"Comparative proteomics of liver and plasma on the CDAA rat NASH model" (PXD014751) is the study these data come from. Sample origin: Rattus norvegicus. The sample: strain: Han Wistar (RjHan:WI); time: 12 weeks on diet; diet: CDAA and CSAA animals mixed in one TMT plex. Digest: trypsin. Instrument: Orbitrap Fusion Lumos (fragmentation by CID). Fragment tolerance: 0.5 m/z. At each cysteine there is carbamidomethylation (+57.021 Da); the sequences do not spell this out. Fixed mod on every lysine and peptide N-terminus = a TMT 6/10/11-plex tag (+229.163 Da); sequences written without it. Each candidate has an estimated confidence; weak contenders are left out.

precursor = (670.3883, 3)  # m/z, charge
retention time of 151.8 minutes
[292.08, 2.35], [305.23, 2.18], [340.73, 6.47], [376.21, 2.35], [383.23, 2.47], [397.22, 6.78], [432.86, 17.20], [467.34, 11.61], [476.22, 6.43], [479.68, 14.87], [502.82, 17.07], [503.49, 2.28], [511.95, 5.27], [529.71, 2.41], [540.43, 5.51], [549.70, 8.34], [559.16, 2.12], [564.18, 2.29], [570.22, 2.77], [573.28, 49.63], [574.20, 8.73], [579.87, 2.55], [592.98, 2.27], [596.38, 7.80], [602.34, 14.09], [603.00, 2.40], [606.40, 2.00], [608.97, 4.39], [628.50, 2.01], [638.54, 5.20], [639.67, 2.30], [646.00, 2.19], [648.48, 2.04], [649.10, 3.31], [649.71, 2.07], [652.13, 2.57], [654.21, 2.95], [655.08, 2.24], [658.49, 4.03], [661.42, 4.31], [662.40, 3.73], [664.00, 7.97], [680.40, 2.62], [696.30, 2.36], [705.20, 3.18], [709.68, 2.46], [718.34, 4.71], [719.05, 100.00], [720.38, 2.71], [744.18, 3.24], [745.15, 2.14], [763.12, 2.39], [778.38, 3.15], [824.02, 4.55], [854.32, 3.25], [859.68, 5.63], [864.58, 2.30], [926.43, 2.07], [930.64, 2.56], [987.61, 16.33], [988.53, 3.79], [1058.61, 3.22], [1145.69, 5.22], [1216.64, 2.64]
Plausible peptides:
#1 EIHALASAGKPLASW: secure
Molecular formula: C87[13C]8H151N21[15N]2O24
Theoretical neutral mass: 2008.1511 Da
Share of listed intensity explained: 68%
Bond coverage: 10 of 14
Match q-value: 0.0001
Protein: Peroxisomal acyl-coenzyme A oxidase 3 (Acox3, Q63448)
Residues: 399-413
Observed mass: 2008.143 Da
Termini: one end was not made by the enzyme
Stretches of unproven order: E1-A4, P11-L12
Fragment annotation:
[292.08, 2.35] (y2), [305.23, 2.18] (unassigned), [340.73, 6.47] (unassigned), [376.21, 2.35] (unassigned), [383.23, 2.47] (unassigned), [397.22, 6.78] (unassigned), [432.86, 17.20] (b6++), [467.34, 11.61] (b7-H2O++), [476.22, 6.43] (unassigned), [479.68, 14.87] (b10+++), [502.82, 17.07] (b8-H2O++), [503.49, 2.28] (unassigned), [511.95, 5.27] (unassigned), [529.71, 2.41] (unassigned), [540.43, 5.51] (b9++), [549.70, 8.34] (b12+++), [559.16, 2.12] (unassigned), [564.18, 2.29] (unassigned), [570.22, 2.77] (unassigned), [573.28, 49.63] (y5), [574.20, 8.73] (y5 13C), [579.87, 2.55] (unassigned), [592.98, 2.27] (unassigned), [596.38, 7.80] (unassigned), [602.34, 14.09] (b14+++), [603.00, 2.40] (unassigned), [606.40, 2.00] (unassigned), [608.97, 4.39] (y10++), [628.50, 2.01] (unassigned), [638.54, 5.20] (unassigned), [639.67, 2.30] (unassigned), [646.00, 2.19] (unassigned), [648.48, 2.04] (unassigned), [649.10, 3.31] (unassigned), [649.71, 2.07] (unassigned), [652.13, 2.57] (unassigned), [654.21, 2.95] (unassigned), [655.08, 2.24] (unassigned), [658.49, 4.03] (unassigned), [661.42, 4.31] (unassigned), [662.40, 3.73] (unassigned), [664.00, 7.97] (unassigned), [680.40, 2.62] (b4), [696.30, 2.36] (unassigned), [705.20, 3.18] (unassigned), [709.68, 2.46] (unassigned), [718.34, 4.71] (unassigned), [719.05, 100.00] (b10++), [720.38, 2.71] (unassigned), [744.18, 3.24] (unassigned), [745.15, 2.14] (unassigned), [763.12, 2.39] (unassigned), [778.38, 3.15] (unassigned), [824.02, 4.55] (b12++), [854.32, 3.25] (unassigned), [859.68, 5.63] (b13++), [864.58, 2.30] (b6), [926.43, 2.07] (unassigned), [930.64, 2.56] (y6), [987.61, 16.33] (y7), [988.53, 3.79] (y7 13C), [1058.61, 3.22] (y8), [1145.69, 5.22] (y9), [1216.64, 2.64] (y10)